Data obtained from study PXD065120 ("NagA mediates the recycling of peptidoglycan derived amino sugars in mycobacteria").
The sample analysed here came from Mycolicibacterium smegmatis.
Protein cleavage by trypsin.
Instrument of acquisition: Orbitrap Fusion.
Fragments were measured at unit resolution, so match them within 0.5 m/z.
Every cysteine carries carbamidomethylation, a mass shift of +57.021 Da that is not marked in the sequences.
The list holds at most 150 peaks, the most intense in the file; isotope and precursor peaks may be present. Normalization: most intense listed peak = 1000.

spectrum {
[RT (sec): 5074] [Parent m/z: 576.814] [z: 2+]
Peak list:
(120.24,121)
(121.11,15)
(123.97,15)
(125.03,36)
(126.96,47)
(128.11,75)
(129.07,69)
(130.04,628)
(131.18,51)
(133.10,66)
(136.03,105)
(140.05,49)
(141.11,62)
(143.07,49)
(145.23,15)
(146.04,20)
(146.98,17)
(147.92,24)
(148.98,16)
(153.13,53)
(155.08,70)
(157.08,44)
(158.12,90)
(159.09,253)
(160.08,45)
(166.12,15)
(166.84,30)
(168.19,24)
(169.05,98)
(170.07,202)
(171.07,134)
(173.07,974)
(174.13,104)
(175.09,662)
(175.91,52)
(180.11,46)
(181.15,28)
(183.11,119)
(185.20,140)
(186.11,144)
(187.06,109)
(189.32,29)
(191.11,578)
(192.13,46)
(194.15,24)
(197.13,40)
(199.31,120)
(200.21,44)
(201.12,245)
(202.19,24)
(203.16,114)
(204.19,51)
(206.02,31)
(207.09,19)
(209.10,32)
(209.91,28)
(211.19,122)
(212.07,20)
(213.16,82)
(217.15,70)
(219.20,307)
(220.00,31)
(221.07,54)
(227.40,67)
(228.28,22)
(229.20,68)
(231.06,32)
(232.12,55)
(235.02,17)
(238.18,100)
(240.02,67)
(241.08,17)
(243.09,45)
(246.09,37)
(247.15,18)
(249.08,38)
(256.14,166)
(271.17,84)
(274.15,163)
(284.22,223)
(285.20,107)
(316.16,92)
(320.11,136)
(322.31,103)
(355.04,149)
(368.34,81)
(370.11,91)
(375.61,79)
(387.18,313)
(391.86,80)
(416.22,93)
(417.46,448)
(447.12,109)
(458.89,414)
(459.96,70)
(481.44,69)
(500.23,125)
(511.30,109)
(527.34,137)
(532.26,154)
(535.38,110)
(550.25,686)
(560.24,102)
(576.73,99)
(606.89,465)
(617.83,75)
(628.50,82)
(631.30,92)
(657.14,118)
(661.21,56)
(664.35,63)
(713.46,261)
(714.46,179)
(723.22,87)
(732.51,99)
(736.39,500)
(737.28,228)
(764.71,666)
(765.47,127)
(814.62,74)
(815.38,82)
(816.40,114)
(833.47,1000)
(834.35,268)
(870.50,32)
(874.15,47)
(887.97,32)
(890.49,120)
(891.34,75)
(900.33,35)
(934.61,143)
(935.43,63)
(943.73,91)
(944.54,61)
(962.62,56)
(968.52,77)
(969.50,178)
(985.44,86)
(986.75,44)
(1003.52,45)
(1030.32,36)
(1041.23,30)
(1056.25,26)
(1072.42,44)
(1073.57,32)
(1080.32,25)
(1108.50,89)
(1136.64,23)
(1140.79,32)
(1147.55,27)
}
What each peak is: imm Y at 136.03, y_1-H2O at 157.08, imm W at 159.09, y_1 at 175.09, a_2 at 191.11, b_2-H2O at 201.12, b_2 at 219.20, y_2-H2O at 256.14, y_2 at 274.15, b_3 at 320.11, y_3 at 387.18, y_6^2+ at 417.46, y_7-H2O^2+ at 458.89, y_4 at 550.25, y_5 at 736.39, y_5 13C at 737.28, y_6-NH3 at 816.40, y_6 at 833.47, y_6 13C at 834.35, y_7 at 934.61, y_7 13C at 935.43
Peptide: AFTPWYLVR (confidence 0.99)
PTMs: none
Molecular formula: C58H81N13O12
Residues whose order the peaks leave open: A1-F2